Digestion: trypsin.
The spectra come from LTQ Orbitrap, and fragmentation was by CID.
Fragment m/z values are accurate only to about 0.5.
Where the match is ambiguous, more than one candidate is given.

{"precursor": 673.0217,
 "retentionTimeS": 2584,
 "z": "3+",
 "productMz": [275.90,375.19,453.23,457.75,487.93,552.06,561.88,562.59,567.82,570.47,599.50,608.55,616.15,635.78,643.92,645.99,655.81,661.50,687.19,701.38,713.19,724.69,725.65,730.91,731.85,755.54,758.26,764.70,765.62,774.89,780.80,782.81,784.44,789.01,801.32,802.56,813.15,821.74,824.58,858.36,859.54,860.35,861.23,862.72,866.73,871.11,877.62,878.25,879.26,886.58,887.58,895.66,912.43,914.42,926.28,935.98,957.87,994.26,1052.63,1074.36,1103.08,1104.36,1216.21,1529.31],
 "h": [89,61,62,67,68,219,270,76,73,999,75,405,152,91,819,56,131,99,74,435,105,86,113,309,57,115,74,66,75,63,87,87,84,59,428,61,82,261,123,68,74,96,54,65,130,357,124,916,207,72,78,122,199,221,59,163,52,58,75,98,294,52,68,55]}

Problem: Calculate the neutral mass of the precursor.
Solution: First m/z − 1.00728, then × 3: 2016.043 Da.

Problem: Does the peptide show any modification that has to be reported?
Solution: No modifications to list.

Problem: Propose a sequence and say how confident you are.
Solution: AGVGPADYFPQLNAQLVEK
Conf.: 0.99
Close rivals: none found

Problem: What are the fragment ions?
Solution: y2 = 275.90; y3 = 375.19; y5 = 616.15; y6 = 687.19; y7 = 801.32; y8 = 914.42; y8++ = 457.75; y10++ = 570.47; y11++ = 643.92; y12++ = 725.65; y13++ = 782.81; y15++ = 866.73; y16++ = 895.66; b6 = 453.23; b8 = 730.91; b9 = 878.25; b11++ = 552.06; b12++ = 608.55; b14++ = 701.38; b16++ = 821.74; b17++ = 871.11; b8-H2O = 713.19; b18++ or y17-H2O++ = 935.98; b8 isotope = 731.85; b9 isotope = 879.26

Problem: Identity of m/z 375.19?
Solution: m/z 375.19 is y3: the last 3 residues (VEK), charge 1+.